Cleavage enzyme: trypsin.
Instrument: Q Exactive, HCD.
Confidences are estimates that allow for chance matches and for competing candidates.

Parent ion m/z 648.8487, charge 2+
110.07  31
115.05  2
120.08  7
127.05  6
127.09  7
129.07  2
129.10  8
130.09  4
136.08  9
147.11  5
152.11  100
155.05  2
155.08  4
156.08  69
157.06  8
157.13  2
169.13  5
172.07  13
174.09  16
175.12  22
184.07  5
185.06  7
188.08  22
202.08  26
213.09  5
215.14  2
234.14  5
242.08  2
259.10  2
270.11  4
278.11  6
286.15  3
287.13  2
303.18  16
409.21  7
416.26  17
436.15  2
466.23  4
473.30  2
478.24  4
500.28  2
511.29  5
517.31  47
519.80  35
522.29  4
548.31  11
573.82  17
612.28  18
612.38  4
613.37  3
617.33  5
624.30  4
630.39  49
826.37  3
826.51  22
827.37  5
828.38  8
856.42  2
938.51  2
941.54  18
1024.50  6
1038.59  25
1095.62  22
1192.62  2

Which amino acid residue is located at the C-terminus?
R = arginine.

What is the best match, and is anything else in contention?
* NSGPDK[Crotonyl]LTLQR - high, 99%

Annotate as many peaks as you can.
y1 at 175.12; y2 at 303.18; y3 at 416.26; y4 at 517.31; y5 at 630.39; y6 at 826.51; y7 at 941.54; y8 at 1038.59; y8²⁺ at 519.80; y9 at 1095.62; y9²⁺ at 548.31; b2 at 202.08; b3 at 259.10; y2-NH3 at 286.15; y4-NH3 at 500.28; y5-H2O at 612.38; y5-NH3 at 613.37; y8-NH3²⁺ at 511.29; b2-H2O at 184.07; b2-NH3 at 185.06; b3-NH3 at 242.08; a2 at 174.09; internal-GP-CO at 127.09; internal-GP at 155.08; internal-PD at 213.09; internal-LT at 215.14; internal-GPD at 270.11; internal-PDK[Crotonyl] at 409.21; internal-GPDK[Crotonyl] at 466.23; internal-PDK[Crotonyl]L at 522.29

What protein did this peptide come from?
Translation initiation factor IF-2 (infB, P0A706), residues 53 to 63.

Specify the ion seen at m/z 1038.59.
mz=1038.59; ion=y8; description=the last 8 residues (PDKLTLQR), charge 1+

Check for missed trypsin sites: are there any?
Zero.